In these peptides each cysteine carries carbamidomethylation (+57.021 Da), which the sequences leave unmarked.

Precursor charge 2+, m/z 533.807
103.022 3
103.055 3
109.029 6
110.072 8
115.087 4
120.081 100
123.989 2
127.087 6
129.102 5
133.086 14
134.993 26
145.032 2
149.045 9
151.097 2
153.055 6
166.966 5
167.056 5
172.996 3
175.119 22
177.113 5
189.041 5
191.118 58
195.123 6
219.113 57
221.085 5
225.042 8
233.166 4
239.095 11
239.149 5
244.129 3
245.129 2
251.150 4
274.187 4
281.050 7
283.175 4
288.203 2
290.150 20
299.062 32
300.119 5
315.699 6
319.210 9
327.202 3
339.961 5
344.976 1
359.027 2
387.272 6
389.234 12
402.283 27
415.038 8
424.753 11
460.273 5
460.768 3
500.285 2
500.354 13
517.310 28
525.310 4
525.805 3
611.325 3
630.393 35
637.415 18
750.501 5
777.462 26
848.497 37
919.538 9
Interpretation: FAAFIDKVR
Confidence in the match: confident, 99%
Lower-ranked matches: none
Modifications: none
Elemental formula: C51H79N13O12
Share of listed intensity explained: 61%
Backbone bonds with an ion: 8 of 8
Neutral mass: 1065.599 Da
Residues the ladder does not order: none
Peak identities: 120.081 is F immonium; 175.119 is y1; 191.118 is a2; 219.113 is b2; 244.129 is internal DK; 274.187 is y2; 290.150 is b3; 315.699 is y5++; 389.234 is y6++; 402.283 is y3; 424.753 is y7++; 460.273 is y8++; 500.285 is y4-NH3; 517.310 is y4; 630.393 is y5; 777.462 is y6; 848.497 is y7; 919.538 is y8

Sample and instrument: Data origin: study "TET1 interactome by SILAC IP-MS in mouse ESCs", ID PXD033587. The sample originates from Mus musculus. Conditions of this sample: material: embryonic stem cells; silac mix: Tet1 FLAG IP (light) vs empty vector IP (heavy). Protein cleavage by trypsin. Recorded with HCD fragmentation (instrument: LTQ Orbitrap Velos).